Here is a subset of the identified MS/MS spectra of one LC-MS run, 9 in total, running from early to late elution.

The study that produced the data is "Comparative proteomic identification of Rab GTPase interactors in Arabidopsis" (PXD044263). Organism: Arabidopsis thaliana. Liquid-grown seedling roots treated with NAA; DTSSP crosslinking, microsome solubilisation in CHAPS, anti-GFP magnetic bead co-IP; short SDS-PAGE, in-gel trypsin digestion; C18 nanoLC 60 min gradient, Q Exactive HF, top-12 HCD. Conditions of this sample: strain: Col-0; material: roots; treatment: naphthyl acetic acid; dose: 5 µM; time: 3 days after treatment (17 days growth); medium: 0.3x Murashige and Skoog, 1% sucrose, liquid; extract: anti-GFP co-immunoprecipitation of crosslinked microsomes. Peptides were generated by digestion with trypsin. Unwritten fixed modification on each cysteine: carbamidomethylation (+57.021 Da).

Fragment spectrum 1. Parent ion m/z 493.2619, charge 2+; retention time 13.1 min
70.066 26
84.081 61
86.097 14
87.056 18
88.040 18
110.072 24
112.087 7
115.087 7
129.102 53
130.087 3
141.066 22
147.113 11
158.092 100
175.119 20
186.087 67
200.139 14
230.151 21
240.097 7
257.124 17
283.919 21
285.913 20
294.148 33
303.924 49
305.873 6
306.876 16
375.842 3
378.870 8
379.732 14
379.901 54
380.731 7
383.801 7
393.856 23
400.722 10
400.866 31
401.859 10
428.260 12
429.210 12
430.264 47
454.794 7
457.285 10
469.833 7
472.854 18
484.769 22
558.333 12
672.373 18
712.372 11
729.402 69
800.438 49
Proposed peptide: NAAGNTGRPK (prob. 0.99)
Calculated mass: 984.5101 Da
Fragment assignments: 147.113 -> y1 +K | 457.285 -> y4 +GRP | 558.333 -> y5 +T | 672.373 -> y6 +N | 729.402 -> y7 +G | 800.438 -> y8 +A | 400.722 -> y8(2+) | 186.087 -> b2 +NA | 257.124 -> b3 +A | 129.102 -> y1-H2O | 130.087 -> y1-NH3 | 712.372 -> y7-NH3 | 240.097 -> b3-NH3 | 87.056 -> a1 | 158.092 -> a2 | 70.066 -> P immonium | 84.081 -> K-NH3 immonium | 112.087 -> R-NH3 immonium

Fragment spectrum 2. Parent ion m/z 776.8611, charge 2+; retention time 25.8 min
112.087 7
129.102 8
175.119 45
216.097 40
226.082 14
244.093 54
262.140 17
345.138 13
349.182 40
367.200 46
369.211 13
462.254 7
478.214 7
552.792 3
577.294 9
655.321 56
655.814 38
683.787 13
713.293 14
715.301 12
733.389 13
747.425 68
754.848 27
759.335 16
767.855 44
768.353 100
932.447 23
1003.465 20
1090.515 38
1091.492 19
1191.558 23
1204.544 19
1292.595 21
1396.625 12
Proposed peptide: NETTSATDRVESSR (prob. 0.90)
Calculated mass: 1551.7125 Da
Fragment assignments: 175.119 -> y1 +R | 349.182 -> y3 +SS | 577.294 -> y5 +VE | 733.389 -> y6 +R | 655.321 -> y12(2+) | 244.093 -> b2 +NE | 345.138 -> b3 +T | 1204.544 -> b11 | 932.447 -> y8-NH3 | 1090.515 -> y10-NH3 | 1191.558 -> y11-NH3 | 1292.595 -> y12-NH3 | 226.082 -> b2-H2O | 216.097 -> a2 | 767.855 -> precursor-H2O(2+) | 768.353 -> precursor-NH3(2+) | 112.087 -> R-NH3 immonium

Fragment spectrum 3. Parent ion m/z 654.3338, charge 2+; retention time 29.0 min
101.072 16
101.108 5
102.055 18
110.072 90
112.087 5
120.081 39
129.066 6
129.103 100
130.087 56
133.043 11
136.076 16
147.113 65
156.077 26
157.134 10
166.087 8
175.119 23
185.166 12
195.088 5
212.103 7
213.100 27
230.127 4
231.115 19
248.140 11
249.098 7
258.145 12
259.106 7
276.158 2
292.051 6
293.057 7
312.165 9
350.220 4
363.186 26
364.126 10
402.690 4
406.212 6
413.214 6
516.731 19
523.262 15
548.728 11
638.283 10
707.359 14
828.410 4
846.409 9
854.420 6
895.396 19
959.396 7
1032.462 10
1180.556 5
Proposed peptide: KGGPNFGSTVSEK (prob. 0.99)
Calculated mass: 1306.6517 Da; Protein: NADH dehydrogenase [ubiquinone] 1 alpha subcomplex subunit 9, mitochondrial (At2g20360, Q9SK66); Residues: 383-395; Taxon: Arabidopsis thaliana
Fragment assignments: 147.113 -> y1 +K | 276.158 -> y2 +E | 363.186 -> y3 +S | 707.359 -> y7 | 854.420 -> y8 +F | 846.409 -> b9 | 129.103 -> y1-H2O | 130.087 -> y1-NH3 | 258.145 -> y2-H2O | 828.410 -> b9-H2O | 101.108 -> a1 | 212.103 -> internal-GGP | 102.055 -> E immonium | 120.081 -> F immonium

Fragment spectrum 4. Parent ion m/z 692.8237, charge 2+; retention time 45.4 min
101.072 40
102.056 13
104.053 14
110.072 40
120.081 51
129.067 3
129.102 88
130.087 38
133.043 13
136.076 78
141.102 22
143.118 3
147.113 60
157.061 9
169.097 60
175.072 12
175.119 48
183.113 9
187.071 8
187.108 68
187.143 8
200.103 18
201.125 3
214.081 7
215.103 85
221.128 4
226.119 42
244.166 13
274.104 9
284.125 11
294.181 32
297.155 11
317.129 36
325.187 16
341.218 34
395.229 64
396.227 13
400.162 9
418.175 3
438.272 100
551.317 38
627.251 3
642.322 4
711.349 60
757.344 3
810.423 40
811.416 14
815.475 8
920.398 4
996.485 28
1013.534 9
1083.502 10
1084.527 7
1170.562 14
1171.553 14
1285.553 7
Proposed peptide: VDSSGEVCGVTFK (prob. 0.99)
Calculated mass: 1383.6340 Da; Protein: Aluminum induced protein with YGL and LRDR motifs (At3g22850, Q9LIL3); Residues: 213-225; Taxon: Arabidopsis thaliana
Fragment assignments: 147.113 -> y1 +K | 294.181 -> y2 +F | 395.229 -> y3 +T | 551.317 -> y5 +GV | 711.349 -> y6 +C | 810.423 -> y7 +V | 996.485 -> y9 +GE | 1083.502 -> y10 +S | 1170.562 -> y11 +S | 1285.553 -> y12 +D | 215.103 -> b2 +VD | 129.102 -> y1-H2O | 130.087 -> y1-NH3 | 284.125 -> b3-H2O | 187.108 -> a2 | 157.061 -> internal-SS-H2O | 175.072 -> internal-SS | 183.113 -> internal-VT-H2O | 187.071 -> internal-GE | 201.125 -> internal-VT | 274.104 -> internal-SGE | 317.129 -> internal-VCG | 418.175 -> internal-CGVT | 102.056 -> E immonium | 120.081 -> F immonium | 133.043 -> C(cam) immonium

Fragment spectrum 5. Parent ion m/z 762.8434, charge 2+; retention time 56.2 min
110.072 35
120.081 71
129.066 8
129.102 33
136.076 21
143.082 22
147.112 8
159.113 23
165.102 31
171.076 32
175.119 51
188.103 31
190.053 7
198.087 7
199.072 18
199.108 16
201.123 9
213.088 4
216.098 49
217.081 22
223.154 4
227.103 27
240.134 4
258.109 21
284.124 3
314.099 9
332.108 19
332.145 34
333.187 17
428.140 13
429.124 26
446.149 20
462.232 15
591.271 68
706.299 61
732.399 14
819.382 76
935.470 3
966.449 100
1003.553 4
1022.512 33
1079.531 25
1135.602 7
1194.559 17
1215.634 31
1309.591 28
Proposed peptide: NTDDLFLDEESAR (prob. 0.99)
Calculated mass: 1523.6740 Da
Fragment assignments: 175.119 -> y1 +R | 333.187 -> y3 +SA | 462.232 -> y4 +E | 591.271 -> y5 +E | 966.449 -> y8 +FLD | 1079.531 -> y9 +L | 1194.559 -> y10 +D | 1309.591 -> y11 +D | 216.098 -> b2 +NT | 446.149 -> b4 +DD | 706.299 -> b6 +LF | 819.382 -> b7 +L | 198.087 -> b2-H2O | 199.072 -> b2-NH3 | 314.099 -> b3-NH3 | 428.140 -> b4-H2O | 429.124 -> b4-NH3 | 188.103 -> a2 | 217.081 -> internal-TD | 332.108 -> internal-TDD | 120.081 -> F immonium

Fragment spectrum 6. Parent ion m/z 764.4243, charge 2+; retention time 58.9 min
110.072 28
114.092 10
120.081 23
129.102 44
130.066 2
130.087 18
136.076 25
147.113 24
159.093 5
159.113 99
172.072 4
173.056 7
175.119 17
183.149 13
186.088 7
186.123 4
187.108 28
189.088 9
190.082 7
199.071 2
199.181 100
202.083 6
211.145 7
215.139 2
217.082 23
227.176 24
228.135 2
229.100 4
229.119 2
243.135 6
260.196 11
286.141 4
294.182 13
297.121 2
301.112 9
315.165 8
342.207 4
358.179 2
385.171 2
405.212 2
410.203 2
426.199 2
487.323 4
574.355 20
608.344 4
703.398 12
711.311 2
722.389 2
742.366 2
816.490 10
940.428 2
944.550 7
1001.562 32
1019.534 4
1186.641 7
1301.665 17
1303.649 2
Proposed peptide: LIDGQGGALESNLIK (prob. 0.99)
Calculated mass: 1526.8304 Da
Fragment assignments: 147.113 -> y1 +K | 260.196 -> y2 +I | 487.323 -> y4 +NL | 574.355 -> y5 +S | 703.398 -> y6 +E | 816.490 -> y7 +L | 1001.562 -> y10 +GGA | 1186.641 -> y12 +GQ | 1301.665 -> y13 +D | 227.176 -> b2 +LI | 129.102 -> y1-H2O | 130.087 -> y1-NH3 | 199.181 -> a2 | 186.088 -> internal-GGA | 286.141 -> internal-IDG | 301.112 -> internal-DGQ | 315.165 -> internal-SNL

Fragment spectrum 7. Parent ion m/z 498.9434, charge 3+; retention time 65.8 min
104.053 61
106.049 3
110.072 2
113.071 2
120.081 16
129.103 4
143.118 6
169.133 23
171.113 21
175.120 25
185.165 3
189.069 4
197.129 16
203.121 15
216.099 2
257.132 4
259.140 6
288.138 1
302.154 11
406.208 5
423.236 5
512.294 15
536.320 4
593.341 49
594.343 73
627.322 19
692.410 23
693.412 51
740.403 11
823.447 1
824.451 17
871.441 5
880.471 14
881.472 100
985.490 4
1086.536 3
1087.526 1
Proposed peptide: VPVLTNMLDSHLR (prob. 0.99)
Calculated mass: 1493.8024 Da
Fragment assignments: 175.120 -> y1 +R | 512.294 -> y4 +SHL | 627.322 -> y5 +D | 740.403 -> y6 +L | 871.441 -> y7 +M | 985.490 -> y8 +N | 1086.536 -> y9 +T | 197.129 -> b2 +VP | 169.133 -> a2 | 104.053 -> M immonium | 110.072 -> H immonium

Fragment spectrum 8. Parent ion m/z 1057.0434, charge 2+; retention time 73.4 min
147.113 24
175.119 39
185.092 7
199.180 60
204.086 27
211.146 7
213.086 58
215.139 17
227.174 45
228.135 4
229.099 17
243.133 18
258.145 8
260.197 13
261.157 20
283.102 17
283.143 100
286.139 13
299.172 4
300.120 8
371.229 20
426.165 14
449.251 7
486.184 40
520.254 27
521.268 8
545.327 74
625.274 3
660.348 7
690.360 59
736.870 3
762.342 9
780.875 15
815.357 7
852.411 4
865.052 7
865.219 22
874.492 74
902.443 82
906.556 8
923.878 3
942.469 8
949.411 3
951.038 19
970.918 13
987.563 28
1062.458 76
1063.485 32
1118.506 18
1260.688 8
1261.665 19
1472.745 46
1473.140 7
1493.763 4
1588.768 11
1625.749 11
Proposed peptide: LILEGNANLICPDGLCVNK (prob. 0.90)
Calculated mass: 2112.0707 Da
Fragment assignments: 147.113 -> y1 +K | 261.157 -> y2 +N | 520.254 -> y4 +CV | 690.360 -> y6 +GL | 902.443 -> y8 +PD | 1062.458 -> y9 +C | 227.174 -> b2 +LI | 199.180 -> a2 | 286.139 -> internal-DGL | 299.172 -> internal-ANL

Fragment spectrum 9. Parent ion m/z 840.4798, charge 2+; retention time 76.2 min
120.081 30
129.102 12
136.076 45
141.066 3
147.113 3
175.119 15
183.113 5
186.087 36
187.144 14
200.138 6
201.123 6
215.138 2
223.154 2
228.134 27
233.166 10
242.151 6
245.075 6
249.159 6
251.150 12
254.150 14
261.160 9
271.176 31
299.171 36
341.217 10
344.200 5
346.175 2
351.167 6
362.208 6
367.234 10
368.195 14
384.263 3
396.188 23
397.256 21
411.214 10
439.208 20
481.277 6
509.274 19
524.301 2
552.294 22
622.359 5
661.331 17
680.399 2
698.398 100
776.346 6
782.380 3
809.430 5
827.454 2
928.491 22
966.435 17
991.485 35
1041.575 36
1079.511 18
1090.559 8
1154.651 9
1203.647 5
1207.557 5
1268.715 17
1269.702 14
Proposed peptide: GGALLNIITEPGFHLK (prob. 0.99)
Calculated mass: 1678.9406 Da
Fragment assignments: 147.113 -> y1 +K | 397.256 -> y3 +HL | 698.398 -> y6 +PGF | 928.491 -> y8 +TE | 1041.575 -> y9 +I | 1154.651 -> y10 +I | 186.087 -> b3 +GGA | 299.171 -> b4 +L | 129.102 -> y1-H2O | 809.430 -> y7-H2O | 509.274 -> b6-NH3 | 622.359 -> b7-NH3 | 271.176 -> a4 | 187.144 -> internal-IT-CO | 200.138 -> internal-LN-CO | 215.138 -> internal-IT | 223.154 -> internal-HL-CO | 228.134 -> internal-LN | 242.151 -> internal-GAL | 251.150 -> internal-HL | 341.217 -> internal-LLN | 439.208 -> internal-PGFH | 552.294 -> internal-PGFHL | 120.081 -> F immonium